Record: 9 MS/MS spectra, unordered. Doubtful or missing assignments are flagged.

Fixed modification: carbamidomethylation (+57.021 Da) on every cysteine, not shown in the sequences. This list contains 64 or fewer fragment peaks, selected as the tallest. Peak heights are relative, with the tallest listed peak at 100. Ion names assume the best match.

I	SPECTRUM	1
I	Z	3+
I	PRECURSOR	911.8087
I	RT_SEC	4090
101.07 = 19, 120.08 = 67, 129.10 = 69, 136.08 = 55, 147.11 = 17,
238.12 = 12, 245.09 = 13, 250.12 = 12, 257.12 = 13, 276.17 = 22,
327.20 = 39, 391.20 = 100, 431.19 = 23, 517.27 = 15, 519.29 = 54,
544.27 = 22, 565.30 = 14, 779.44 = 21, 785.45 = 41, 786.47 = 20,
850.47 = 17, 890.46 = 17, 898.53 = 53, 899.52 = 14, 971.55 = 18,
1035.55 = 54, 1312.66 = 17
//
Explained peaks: 391.20: y3, 129.10: y1-H2O, 120.08: immonium F, 136.08: immonium Y, 519.29: y4, 1035.55: y9, 898.53: b9, 785.45: b8, 327.20: y3-CH4SO, 431.19: b5, 544.27: b6, 276.17: int FK, 779.44: y6, 101.07: immonium Q, 850.47: y7, 1312.66: y11, 147.11: y1, 565.30: b11-NH3^2, 245.09: int PM(+15.99), 257.12: int GQA
Rank 1: SGGTQLKLIM(+15.99)TFQNYGQALFKPM(+15.99)K
Probability correct: 90%

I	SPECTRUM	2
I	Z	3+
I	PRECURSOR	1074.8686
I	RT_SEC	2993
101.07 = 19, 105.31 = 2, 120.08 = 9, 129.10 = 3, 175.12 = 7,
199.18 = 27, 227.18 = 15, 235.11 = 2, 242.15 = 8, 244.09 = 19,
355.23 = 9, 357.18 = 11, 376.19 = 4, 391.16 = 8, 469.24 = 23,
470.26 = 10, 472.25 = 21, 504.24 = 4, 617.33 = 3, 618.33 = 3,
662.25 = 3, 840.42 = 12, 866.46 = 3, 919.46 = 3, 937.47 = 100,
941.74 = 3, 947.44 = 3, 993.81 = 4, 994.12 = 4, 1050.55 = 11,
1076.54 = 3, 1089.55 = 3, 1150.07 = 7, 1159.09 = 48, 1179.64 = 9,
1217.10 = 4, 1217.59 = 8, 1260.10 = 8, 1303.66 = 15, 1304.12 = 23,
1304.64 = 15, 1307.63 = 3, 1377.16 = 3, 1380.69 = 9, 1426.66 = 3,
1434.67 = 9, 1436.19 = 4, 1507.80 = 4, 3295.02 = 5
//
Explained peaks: 937.47: y9, 1159.09: y22^2, 199.18: a2, 469.24: y9^2, 472.25: y4, 101.07: immonium Q, 244.09: int QD, 1303.66: y25^2, 227.18: b2, 840.42: y8, 357.18: int LQD, 1050.55: y10, 470.26: b4, 1434.67: y27^2, 120.08: immonium F, 355.23: b3, 1260.10: y24^2, 242.15: int LQ, 391.16: int QDF, 1150.07: y22-H2O^2, 175.12: y1, 504.24: int LQDF, 1507.80: y14, 1377.16: y26^2, 919.46: y9-H2O, 866.46: y16^2, 617.33: b5, 235.11: int FS
Rank 1: ILQDFSSDPSSNLSSHSLEKLPPAAEPAER
Probability correct: 90%

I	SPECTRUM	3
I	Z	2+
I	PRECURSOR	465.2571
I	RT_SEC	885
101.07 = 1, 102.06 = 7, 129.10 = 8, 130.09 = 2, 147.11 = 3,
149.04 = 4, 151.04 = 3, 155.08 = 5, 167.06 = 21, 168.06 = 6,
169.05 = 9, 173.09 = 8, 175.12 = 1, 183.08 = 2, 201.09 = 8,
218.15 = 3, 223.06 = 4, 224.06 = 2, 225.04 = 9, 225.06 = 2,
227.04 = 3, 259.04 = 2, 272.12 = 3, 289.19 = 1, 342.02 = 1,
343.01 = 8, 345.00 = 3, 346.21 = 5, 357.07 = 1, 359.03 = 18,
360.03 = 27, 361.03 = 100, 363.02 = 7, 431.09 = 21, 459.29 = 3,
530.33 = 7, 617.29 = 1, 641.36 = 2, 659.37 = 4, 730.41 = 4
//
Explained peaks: 129.10: y1-H2O, 530.33: y6, 102.06: immonium E, 346.21: y4, 730.41: y8, 659.37: y7, 459.29: y5, 147.11: y1, 218.15: y2, 130.09: y1-NH3, 641.36: y7-H2O, 183.08: b2-NH3, 101.07: a1, 289.19: y3
Rank 1: QAAEALGAAK
Probability correct: 90%

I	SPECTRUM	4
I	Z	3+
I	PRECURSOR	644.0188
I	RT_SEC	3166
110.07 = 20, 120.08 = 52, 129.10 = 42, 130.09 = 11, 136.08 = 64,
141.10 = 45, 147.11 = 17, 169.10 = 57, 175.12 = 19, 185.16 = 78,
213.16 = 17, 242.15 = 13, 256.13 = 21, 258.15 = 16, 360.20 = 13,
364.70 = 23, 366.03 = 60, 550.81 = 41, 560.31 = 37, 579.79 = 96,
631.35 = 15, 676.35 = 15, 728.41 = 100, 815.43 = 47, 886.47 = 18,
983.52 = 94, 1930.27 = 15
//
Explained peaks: 728.41: y7, 983.52: y10, 185.16: a2, 136.08: immonium Y, 169.10: int PA, 815.43: y8, 141.10: int PA-CO, 560.31: y5, 364.70: y7^2, 256.13: int PAS, 175.12: y1, 886.47: y9, 213.16: b2, 258.15: int SAV, 631.35: y6, 360.20: y3
Rank 1: VLSAVAAYATPASPASLGQR
Probability correct: 90%

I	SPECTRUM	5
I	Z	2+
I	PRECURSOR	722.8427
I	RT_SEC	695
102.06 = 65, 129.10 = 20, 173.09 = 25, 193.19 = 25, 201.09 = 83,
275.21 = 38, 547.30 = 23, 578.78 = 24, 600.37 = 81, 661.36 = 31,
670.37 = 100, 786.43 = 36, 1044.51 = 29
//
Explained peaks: 201.09: b2, 600.37: y5, 102.06: a1, 275.21: y2, 786.43: y7, 1044.51: y9, 173.09: a2, 129.10: y1-H2O
Rank 1: EAAEEEGEPEVKK
Probability correct: 90%

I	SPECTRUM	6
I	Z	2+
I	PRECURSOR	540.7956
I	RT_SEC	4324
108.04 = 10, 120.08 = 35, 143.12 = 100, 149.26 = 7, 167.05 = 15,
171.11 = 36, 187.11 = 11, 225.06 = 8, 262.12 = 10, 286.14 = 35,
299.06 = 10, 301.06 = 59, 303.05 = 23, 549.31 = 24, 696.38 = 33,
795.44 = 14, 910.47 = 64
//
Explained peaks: 143.12: a2, 910.47: y7, 171.11: b2, 120.08: immonium F, 286.14: b3, 696.38: y5, 549.31: y4, 795.44: y6, 262.12: int FN
Rank 1: GIDVFNLFR
Probability correct: 99%

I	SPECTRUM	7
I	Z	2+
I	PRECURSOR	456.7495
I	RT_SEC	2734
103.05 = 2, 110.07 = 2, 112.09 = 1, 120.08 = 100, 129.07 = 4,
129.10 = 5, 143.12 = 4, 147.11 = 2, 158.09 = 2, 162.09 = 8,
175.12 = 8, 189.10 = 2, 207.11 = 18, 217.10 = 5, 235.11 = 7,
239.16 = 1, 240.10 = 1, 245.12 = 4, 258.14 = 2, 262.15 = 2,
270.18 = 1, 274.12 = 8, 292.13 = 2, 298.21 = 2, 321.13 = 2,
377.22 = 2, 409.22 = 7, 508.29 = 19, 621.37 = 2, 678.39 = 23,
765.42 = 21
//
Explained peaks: 120.08: immonium F, 678.39: y6, 765.42: y7, 508.29: y4, 207.11: a2, 175.12: y1, 274.12: b3-H2O, 235.11: b2, 409.22: y3, 217.10: b2-H2O, 245.12: y2-NH3, 292.13: b3, 158.09: y1-NH3, 262.15: y2, 258.14: int SGI, 621.37: y5, 112.09: immonium R-NH3, 270.18: int GIV
Rank 1: FSGIVFSR
Probability correct: 99%

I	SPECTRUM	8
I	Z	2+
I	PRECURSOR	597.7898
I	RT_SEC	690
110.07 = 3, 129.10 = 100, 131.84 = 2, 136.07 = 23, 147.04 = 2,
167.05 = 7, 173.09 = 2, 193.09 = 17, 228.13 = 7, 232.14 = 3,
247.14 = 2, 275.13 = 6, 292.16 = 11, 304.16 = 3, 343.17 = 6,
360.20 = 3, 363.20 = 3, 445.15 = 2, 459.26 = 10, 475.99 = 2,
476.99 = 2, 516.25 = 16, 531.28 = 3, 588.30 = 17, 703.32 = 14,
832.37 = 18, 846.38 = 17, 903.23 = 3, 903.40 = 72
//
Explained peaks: 903.40: y9, 136.07: immonium Y, 846.38: y8, 516.25: y5-H2O, 292.16: b2, 275.13: b2-NH3
Rank 1: KYGTNPSNGEK
Probability correct: 60%
Close rivals: anything else (40%)

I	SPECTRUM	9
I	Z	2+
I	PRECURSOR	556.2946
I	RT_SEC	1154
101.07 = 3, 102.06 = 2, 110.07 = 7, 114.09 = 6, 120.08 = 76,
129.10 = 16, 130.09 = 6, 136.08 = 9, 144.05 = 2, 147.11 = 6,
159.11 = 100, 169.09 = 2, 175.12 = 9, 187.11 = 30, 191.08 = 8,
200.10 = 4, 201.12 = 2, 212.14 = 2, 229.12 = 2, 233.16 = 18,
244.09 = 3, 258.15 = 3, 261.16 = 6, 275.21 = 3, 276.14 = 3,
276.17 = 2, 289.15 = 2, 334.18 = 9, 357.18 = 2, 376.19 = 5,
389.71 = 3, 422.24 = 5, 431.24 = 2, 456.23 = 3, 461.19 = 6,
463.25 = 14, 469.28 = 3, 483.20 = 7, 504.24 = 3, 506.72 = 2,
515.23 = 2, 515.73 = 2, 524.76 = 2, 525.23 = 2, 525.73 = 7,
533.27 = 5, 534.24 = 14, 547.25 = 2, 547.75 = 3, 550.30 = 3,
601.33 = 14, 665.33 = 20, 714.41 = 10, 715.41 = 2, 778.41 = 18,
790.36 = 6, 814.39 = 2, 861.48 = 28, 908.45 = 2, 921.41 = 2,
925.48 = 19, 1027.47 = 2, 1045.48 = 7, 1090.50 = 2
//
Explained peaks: 159.11: a2, 120.08: immonium F, 187.11: b2, 861.48: y7-CH4SO, 665.33: y5, 925.48: y7, 233.16: int FL-CO, 778.41: y6, 129.10: y1-H2O, 463.25: y7^2, 601.33: y5-CH4SO, 714.41: y6-CH4SO, 334.18: b3, 130.09: y1-NH3, 147.11: y1, 261.16: int FL, 533.27: y4-NH3, 376.19: int FLD, 422.24: y3, 389.71: y6^2, 504.24: int FLDQ, 101.07: immonium Q, 275.21: y2, 550.30: y4, 244.09: int DQ, 276.14: int M(+15.99)K, 201.12: int LD-CO, 357.18: int LDQ, 431.24: y7-CH4SO^2, 169.09: b2-H2O, 229.12: int LD, 908.45: y7-NH3
Rank 1: SVFLDQM(+15.99)KK
Probability correct: 99%

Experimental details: The material is from Homo sapiens. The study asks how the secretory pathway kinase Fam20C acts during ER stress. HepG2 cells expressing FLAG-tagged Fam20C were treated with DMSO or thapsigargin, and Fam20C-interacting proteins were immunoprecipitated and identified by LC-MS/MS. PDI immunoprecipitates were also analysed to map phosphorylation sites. Conditions of this sample: strain: HepG2; material: cells; genotype: FLAG-tagged Fam20C overexpression; extract: anti-FLAG immunoprecipitation, in-gel digest. Enzymatic digestion was performed using trypsin. Spectra were recorded on Q Exactive using HCD fragmentation.